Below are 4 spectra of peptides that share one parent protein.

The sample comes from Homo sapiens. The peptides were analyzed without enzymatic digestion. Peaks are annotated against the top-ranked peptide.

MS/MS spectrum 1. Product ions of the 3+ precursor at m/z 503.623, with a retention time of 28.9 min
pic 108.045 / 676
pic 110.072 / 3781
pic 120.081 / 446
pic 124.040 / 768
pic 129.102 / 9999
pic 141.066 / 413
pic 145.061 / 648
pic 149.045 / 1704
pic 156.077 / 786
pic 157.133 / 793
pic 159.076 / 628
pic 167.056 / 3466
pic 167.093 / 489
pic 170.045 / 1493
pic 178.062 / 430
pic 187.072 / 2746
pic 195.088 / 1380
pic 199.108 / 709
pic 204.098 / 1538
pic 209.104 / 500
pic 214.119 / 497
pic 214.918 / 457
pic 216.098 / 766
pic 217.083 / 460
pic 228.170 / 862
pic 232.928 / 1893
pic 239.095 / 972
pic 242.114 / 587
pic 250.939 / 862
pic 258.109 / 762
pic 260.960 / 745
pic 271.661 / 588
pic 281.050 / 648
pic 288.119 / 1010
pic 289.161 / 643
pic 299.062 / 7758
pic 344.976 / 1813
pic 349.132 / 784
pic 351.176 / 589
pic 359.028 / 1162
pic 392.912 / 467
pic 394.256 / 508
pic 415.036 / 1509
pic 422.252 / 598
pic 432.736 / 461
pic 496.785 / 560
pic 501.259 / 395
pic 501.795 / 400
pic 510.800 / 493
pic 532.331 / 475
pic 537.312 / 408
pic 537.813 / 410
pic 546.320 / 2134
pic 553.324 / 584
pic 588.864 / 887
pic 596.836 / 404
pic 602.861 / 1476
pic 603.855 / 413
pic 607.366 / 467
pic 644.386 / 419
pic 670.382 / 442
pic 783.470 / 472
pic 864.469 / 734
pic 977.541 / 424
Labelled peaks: 204.098 is y2 +NA | 228.170 is b2 +VK | 422.252 is b4 +GH | 607.366 is b6 +GK | 510.800 is b10 2+ | 546.320 is b11 2+ +A | 602.861 is b12 2+ +L | 187.072 is y2-NH3 | 288.119 is y3-NH3 | 501.795 is b10-H2O 2+ | 537.312 is b11-H2O 2+ | 644.386 is b13-H2O 2+ | 394.256 is a4 | 258.109 is int ADA | 110.072 is Imm-H | 537.813 is b11-H2O 2+ isotope
Top candidate: VKGHGKKVADALTNA, probability 99%

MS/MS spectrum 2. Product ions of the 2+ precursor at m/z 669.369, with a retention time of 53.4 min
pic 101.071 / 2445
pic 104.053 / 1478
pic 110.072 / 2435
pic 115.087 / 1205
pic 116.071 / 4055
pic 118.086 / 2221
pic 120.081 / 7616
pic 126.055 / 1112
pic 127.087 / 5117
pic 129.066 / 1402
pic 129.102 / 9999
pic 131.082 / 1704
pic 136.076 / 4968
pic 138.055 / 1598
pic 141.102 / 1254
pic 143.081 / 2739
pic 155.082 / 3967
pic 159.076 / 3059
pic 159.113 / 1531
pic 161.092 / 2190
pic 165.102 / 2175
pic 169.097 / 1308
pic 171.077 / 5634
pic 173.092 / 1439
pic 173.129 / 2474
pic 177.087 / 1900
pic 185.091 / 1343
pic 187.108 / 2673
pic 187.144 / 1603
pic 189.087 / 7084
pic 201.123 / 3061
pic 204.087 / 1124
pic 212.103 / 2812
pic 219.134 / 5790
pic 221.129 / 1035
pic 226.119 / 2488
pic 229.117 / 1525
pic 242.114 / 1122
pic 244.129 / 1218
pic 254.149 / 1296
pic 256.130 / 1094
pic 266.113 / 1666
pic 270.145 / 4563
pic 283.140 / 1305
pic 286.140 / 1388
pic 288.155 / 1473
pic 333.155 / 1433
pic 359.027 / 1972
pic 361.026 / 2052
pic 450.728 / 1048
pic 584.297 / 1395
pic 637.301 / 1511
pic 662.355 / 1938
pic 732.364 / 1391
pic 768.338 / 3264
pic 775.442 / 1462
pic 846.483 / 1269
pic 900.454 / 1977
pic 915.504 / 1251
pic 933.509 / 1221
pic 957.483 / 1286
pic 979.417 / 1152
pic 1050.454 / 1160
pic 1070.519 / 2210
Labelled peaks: 118.086 is y1 +V | 219.134 is y2 +T | 159.076 is b2 +AS | 662.355 is b6 | 775.442 is b7 +L | 846.483 is b8 +A | 933.509 is b9 +S | 201.123 is y2-H2O | 288.155 is y3-H2O | 254.149 is b3-H2O | 915.504 is b9-H2O | 131.082 is a2 | 120.081 is Imm-F
Top candidate: ASLDKFLASVSTV, probability 99%

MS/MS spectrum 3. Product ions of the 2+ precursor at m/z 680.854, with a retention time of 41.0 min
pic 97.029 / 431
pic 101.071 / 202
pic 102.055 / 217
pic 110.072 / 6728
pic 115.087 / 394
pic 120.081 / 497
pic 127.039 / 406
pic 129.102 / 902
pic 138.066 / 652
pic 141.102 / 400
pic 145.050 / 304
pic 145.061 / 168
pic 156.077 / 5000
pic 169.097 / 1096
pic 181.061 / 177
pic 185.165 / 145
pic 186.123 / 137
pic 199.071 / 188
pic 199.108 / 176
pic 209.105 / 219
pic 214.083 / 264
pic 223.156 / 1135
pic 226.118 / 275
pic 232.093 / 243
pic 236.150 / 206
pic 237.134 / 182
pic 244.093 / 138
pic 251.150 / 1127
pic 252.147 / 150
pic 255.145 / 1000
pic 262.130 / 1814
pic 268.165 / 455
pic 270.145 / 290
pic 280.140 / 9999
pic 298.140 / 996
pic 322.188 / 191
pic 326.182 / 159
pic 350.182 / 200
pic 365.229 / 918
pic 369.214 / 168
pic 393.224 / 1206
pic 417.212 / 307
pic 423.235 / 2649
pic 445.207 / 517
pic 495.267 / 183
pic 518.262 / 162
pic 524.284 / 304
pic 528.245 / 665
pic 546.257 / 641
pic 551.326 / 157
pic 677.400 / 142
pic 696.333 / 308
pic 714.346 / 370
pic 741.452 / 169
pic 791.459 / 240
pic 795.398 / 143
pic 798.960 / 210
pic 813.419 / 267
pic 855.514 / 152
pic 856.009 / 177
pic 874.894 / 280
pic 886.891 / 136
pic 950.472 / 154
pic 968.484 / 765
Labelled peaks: 156.077 is y1 +H | 255.145 is y2 +V | 326.182 is y3 +A | 423.235 is y4 +P | 524.284 is y5 +T | 968.484 is y9 | 280.140 is b3 +AAH | 393.224 is b4 +L | 518.262 is b10 2+ | 138.066 is y1-H2O | 237.134 is y2-H2O | 950.472 is y9-H2O | 262.130 is b3-H2O | 115.087 is a2 | 252.147 is a3 | 365.229 is a4 | 141.102 is int PA-CO | 169.097 is int PA | 199.108 is int TP | 209.105 is int AH | 223.156 is int HL-CO | 251.150 is int HL | 268.165 is int PAV | 270.145 is int TPA | 298.140 is int PAE | 322.188 is int AHL | 369.214 is int TPAV | 417.212 is int FTPA | 445.207 is int PAEF | 546.257 is int PAEFT | 102.055 is Imm-E | 110.072 is Imm-H | 120.081 is Imm-F
Top candidate: AAHLPAEFTPAVH, probability 99%

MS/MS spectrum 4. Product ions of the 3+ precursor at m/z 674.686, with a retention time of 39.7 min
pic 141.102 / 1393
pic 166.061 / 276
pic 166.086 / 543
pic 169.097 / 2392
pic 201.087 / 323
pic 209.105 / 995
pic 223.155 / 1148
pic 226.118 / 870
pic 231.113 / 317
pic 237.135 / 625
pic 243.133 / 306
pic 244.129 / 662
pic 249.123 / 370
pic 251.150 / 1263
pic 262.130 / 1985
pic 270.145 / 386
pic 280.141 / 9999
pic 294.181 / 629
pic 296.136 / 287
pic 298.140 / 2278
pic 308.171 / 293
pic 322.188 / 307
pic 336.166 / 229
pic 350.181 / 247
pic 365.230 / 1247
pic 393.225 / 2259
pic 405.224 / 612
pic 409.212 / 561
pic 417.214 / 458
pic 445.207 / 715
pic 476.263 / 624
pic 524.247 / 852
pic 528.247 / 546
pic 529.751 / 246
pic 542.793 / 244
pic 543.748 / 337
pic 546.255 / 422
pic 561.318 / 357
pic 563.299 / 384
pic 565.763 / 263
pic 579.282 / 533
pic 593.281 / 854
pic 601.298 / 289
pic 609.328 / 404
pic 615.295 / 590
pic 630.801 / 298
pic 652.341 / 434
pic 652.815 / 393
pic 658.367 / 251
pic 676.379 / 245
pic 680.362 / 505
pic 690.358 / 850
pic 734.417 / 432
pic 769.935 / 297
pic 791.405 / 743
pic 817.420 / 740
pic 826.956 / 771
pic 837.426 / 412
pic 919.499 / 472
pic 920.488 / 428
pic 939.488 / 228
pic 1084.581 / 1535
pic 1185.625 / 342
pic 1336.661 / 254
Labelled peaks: 166.086 is y1 +F | 294.181 is y2 +K | 409.212 is y3 +D | 609.328 is y5 +SL | 680.362 is y6 +A | 817.420 is y7 +H | 1084.581 is y10 +PAV | 542.793 is y10 2+ | 1185.625 is y11 +T | 280.141 is b3 +AAH | 393.225 is b4 +L | 561.318 is b6 +PA | 690.358 is b7 +E | 837.426 is b8 +F | 262.130 is b3-H2O | 365.230 is a4 | 141.102 is int PA-CO | 169.097 is int PA | 201.087 is int AE | 209.105 is int AH | 223.155 is int HL-CO | 231.113 is int FT-H2O | 237.135 is int VH | 244.129 is int DK | 249.123 is int FT | 251.150 is int HL | 270.145 is int TPA | 296.136 is int HAS | 298.140 is int PAE | 308.171 is int AVH | 322.188 is int AHL | 405.224 is int PAVH | 417.214 is int FTPA | 445.207 is int PAEF | 476.263 is int PAVHA | 546.255 is int PAEFT
Top candidate: AAHLPAEFTPAVHASLDKF, probability 99%

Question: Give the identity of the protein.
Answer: Hemoglobin subunit alpha (HBA1, P69905).

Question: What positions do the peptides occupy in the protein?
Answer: VKGHGKKVADALTNA (56-70), AAHLPAEFTPAVH (111-123), AAHLPAEFTPAVHASLDKF (111-129), ASLDKFLASVSTV (124-136).

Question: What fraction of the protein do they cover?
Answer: They cover 41 of 142 residues (29%).